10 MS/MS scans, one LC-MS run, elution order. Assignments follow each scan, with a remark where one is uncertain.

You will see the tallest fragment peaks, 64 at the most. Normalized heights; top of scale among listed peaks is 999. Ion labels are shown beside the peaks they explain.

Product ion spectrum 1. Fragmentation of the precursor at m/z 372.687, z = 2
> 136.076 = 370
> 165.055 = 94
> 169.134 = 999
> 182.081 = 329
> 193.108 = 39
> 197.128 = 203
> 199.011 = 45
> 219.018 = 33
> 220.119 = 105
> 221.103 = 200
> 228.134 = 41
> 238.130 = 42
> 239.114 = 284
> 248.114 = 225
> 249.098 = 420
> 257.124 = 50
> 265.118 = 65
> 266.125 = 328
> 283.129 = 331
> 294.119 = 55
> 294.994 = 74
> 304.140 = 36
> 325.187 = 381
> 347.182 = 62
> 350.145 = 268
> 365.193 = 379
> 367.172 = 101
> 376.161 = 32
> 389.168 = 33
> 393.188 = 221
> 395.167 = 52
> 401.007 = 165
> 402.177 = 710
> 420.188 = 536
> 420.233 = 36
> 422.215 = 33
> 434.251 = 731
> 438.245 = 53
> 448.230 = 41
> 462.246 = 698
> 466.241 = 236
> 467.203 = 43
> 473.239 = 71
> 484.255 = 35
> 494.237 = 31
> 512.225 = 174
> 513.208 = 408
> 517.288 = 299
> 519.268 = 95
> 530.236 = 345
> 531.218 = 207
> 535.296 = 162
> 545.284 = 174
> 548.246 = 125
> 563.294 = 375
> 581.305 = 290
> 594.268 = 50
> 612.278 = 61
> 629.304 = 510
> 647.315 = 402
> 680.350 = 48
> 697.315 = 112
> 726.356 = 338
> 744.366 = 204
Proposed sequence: no confident match

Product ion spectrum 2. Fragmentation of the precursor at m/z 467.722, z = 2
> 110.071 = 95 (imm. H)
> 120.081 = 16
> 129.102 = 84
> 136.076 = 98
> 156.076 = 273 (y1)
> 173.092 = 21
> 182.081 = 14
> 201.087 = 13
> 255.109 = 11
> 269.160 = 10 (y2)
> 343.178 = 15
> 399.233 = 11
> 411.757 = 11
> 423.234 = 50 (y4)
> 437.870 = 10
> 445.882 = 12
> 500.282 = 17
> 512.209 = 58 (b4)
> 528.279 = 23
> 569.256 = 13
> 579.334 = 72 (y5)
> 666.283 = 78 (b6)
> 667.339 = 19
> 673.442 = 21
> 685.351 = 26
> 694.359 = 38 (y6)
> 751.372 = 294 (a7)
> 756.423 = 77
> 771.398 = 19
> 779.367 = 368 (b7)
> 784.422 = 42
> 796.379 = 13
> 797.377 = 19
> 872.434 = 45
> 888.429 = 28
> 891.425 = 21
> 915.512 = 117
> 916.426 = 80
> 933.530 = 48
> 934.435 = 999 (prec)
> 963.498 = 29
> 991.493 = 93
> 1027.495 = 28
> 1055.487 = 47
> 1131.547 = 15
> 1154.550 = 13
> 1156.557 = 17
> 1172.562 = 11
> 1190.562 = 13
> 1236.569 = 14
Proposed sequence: [Gln->pyro-Glu]-QEDRPGLH
Confidence: 95%
Calculated mass: 933.4304 Da
Cleavages seen: 5 of 7
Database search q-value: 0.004
Organism: Homo sapiens
Another precursor seems to contribute: RELEKDM[Oxidation]HYY, 3+, precursor 467.21. Ions: y1 (182.08); b3 (399.23); b4 (528.28); b6 (771.40); b8 (1055.49)

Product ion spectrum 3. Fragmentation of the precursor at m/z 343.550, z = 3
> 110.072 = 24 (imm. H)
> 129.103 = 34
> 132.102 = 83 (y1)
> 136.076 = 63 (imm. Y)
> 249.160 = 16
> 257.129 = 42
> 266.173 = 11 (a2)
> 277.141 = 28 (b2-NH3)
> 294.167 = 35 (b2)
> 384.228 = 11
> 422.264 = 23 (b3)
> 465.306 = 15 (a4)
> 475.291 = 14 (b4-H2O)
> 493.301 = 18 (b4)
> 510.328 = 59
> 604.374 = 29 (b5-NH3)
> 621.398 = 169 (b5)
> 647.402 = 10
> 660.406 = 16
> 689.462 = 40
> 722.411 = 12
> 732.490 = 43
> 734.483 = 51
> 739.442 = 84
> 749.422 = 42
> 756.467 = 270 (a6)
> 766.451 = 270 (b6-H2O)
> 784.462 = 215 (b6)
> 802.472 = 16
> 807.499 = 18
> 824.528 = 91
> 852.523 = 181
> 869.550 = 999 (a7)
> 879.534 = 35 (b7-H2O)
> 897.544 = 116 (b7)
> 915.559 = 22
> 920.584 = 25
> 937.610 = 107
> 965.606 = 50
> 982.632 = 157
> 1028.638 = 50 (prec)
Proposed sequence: HRKAKYLL
Confidence: 99%
Calculated mass: 1027.6291 Da
Cleavages seen: 6 of 7
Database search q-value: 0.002
Organism: Homo sapiens

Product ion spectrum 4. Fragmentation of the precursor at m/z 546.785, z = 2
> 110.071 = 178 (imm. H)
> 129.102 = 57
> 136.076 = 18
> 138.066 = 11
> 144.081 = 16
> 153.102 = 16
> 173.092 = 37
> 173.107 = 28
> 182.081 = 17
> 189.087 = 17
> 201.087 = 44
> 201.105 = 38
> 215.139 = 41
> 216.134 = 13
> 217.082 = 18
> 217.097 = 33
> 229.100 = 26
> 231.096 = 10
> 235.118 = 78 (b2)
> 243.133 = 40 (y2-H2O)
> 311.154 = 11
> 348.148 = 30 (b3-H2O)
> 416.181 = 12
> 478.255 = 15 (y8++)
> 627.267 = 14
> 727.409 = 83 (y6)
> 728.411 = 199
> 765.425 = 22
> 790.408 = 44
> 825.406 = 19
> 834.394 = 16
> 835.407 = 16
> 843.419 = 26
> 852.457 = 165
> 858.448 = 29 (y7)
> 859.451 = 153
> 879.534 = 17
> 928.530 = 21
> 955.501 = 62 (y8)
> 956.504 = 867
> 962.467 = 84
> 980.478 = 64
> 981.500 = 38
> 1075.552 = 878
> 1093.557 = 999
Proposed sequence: HPMPRVNEI
Confidence: 80%
Competing matches: anything else (prob. 20%)

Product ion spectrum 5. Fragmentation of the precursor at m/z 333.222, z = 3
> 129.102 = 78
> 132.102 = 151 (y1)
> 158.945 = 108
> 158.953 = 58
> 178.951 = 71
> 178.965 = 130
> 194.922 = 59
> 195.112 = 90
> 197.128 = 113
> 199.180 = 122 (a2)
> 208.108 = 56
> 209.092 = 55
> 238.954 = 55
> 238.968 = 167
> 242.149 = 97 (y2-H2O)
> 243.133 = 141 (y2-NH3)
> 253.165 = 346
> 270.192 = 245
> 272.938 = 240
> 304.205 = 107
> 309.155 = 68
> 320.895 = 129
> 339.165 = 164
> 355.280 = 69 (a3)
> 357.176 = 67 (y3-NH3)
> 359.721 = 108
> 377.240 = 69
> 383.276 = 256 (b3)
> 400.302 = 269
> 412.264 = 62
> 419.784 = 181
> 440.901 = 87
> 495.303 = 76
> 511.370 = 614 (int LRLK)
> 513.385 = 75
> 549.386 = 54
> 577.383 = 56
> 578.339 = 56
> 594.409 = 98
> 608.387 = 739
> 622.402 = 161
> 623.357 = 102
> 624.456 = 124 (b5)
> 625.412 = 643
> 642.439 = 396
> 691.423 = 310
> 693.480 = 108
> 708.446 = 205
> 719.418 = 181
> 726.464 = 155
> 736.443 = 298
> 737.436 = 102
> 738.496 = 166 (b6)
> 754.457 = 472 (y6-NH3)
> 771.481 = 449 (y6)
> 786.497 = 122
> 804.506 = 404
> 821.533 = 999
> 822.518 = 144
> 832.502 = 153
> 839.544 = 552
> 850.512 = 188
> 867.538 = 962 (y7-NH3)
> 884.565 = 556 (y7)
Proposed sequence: ILRLKNQL
Confidence: 85%
Competing matches: ILRKNQIL (prob. 5%)
Calculated mass: 996.6444 Da
Cleavages seen: 6 of 7

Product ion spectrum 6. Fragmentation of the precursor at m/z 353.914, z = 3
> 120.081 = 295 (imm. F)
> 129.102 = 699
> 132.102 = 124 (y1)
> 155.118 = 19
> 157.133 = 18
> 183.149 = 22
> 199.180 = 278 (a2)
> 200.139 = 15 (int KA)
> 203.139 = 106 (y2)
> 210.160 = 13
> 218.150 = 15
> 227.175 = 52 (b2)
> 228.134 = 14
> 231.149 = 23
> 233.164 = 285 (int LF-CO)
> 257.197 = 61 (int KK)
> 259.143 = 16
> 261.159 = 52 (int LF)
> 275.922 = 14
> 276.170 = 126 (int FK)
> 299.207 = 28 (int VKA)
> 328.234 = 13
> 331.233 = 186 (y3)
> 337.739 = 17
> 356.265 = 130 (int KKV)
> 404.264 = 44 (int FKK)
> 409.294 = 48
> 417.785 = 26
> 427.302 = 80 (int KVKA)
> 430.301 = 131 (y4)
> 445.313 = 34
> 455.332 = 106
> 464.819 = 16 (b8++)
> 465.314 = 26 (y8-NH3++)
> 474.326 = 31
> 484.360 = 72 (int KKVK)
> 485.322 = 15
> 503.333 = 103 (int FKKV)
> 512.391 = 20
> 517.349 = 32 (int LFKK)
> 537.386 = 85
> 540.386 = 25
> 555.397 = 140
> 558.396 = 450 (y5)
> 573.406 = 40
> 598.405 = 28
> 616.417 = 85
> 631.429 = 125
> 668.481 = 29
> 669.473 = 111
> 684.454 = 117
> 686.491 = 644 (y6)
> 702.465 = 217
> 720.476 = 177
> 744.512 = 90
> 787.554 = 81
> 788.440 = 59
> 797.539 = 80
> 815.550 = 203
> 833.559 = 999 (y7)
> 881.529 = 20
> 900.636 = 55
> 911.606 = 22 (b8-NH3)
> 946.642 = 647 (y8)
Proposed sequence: LLFKKVKAL
Confidence: 99%
Calculated mass: 1058.7216 Da
Cleavages seen: 8 of 8
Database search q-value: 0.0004
Organism: Homo sapiens

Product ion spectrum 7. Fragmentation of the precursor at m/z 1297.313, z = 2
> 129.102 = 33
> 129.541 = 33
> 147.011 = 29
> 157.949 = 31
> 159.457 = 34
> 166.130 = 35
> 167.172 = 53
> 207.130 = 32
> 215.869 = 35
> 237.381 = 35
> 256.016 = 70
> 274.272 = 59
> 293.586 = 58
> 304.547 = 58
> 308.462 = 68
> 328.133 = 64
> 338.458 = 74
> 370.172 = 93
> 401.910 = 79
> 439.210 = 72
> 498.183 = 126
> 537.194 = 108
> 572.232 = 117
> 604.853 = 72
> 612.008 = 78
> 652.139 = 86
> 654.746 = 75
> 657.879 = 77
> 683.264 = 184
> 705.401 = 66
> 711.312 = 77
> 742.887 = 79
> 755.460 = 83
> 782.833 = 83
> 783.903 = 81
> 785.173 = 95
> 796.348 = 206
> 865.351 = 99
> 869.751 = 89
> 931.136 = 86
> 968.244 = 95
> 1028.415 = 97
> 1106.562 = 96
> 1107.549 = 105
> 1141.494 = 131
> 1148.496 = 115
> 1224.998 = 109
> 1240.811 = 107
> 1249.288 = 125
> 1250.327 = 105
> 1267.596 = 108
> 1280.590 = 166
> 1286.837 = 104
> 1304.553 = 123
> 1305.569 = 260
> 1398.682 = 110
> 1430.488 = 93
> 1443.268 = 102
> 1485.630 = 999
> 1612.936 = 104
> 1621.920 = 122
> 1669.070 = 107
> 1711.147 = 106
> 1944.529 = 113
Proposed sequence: unidentified

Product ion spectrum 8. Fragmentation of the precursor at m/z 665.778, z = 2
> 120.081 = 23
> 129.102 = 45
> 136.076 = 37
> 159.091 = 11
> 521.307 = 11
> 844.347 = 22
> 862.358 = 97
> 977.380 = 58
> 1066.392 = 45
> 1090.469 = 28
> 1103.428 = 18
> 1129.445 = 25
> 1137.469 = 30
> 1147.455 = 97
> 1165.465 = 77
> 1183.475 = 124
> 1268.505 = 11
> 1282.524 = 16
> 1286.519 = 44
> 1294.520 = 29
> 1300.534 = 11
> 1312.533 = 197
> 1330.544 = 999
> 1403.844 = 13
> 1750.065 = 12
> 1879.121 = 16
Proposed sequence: unidentified

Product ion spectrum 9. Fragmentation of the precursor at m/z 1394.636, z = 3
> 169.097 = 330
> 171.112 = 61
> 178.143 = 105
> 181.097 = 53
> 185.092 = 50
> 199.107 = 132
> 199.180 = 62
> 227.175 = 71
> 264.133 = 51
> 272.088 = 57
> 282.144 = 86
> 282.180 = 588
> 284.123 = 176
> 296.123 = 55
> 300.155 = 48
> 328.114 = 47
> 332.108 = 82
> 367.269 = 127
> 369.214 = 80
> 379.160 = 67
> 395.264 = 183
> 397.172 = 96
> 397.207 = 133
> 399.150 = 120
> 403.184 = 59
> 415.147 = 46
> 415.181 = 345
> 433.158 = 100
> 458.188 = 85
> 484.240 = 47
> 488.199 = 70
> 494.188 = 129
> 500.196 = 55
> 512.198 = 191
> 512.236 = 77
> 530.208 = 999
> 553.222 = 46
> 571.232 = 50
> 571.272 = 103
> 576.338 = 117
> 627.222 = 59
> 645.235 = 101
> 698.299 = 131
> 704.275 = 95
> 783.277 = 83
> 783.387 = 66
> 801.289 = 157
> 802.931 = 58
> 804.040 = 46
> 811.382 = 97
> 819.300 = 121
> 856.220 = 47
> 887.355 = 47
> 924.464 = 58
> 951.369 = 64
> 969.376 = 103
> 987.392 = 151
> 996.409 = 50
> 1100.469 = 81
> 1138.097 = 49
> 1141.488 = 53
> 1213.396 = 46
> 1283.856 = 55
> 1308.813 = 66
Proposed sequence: unknown

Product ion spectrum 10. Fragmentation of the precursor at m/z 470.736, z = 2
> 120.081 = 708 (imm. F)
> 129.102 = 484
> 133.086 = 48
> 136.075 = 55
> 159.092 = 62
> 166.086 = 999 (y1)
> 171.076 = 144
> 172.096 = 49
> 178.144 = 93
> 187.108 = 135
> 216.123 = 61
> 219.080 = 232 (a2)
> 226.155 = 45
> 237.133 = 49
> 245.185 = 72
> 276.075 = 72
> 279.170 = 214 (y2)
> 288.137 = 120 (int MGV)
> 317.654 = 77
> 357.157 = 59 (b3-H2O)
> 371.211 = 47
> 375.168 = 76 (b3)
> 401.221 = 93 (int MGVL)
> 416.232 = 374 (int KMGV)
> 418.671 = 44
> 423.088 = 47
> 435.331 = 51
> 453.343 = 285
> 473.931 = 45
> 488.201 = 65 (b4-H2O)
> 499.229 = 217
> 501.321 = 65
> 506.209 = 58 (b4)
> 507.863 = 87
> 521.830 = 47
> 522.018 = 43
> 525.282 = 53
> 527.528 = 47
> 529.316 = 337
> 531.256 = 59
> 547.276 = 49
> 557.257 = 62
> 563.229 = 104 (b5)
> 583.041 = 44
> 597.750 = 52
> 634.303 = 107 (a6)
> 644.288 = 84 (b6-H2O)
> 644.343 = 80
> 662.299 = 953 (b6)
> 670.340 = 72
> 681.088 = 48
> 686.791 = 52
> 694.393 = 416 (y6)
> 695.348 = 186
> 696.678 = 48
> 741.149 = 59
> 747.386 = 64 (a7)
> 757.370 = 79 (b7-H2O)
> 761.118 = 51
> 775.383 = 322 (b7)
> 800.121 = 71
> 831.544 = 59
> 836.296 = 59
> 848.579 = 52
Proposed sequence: DMKMGVLF
Confidence: 95%
Calculated mass: 939.4558 Da
Cleavages seen: 6 of 7
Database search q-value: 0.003
Organism: Homo sapiens

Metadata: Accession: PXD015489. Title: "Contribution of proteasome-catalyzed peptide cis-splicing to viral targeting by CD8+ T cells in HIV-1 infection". Sample origin: Homo sapiens. Sample details: strain: C8166; material: T cell line cells; treatment: uninfected; extract: HLA class I-bound peptides (W6/32 immunoprecipitation). Undigested sample; no protease applied. Mass spectrometer used: Orbitrap Fusion Lumos.